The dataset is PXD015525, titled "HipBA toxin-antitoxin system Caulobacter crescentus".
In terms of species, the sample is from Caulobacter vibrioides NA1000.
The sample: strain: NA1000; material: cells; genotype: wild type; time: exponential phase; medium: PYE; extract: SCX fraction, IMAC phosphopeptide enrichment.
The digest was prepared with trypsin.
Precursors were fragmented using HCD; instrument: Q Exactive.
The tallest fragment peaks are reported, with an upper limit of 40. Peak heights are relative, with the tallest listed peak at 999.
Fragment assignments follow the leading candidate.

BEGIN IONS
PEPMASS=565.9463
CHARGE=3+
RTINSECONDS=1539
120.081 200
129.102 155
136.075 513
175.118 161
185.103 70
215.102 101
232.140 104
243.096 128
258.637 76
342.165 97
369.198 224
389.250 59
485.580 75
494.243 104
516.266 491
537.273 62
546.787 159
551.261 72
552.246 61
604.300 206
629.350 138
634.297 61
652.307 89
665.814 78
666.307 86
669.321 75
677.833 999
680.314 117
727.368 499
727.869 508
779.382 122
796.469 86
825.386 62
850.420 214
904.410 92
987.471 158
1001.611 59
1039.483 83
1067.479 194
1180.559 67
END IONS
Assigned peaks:
y1 +R 175.118
y2 +G 232.140
y3 +H 369.198
y3++ 185.103
y4 +F 516.266
y4++ 258.637
y5 +I 629.350
y9++ 546.787
y10++ +D 604.300
y11++ +F 677.833
y12++ +V 727.368
b2 +[Formyl]-DV 243.096
b3 +V 342.165
b8 904.410
b9 +Y 1067.479
b10 +I 1180.559
y11-NH3++ 669.321
a2 215.102
a9 1039.483
F immonium 120.081
Y immonium 136.075
y12++ 13C 727.869
Best hit: [Formyl]-DVVFDRGSYIFHGR [0.85]
PTMs: formylation on the N-terminus
Chemical formula: C77H110N22O22
Calculated monoisotopic mass: 1694.8165 Da
Precursor mass error: +0.3 ppm
Cleavages seen: 10 of 13
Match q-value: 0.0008
Source protein: Large ribosomal subunit protein uL18 (rplR, B8H4F0)
Organism: Caulobacter vibrioides
Measured neutral mass: 1694.817 Da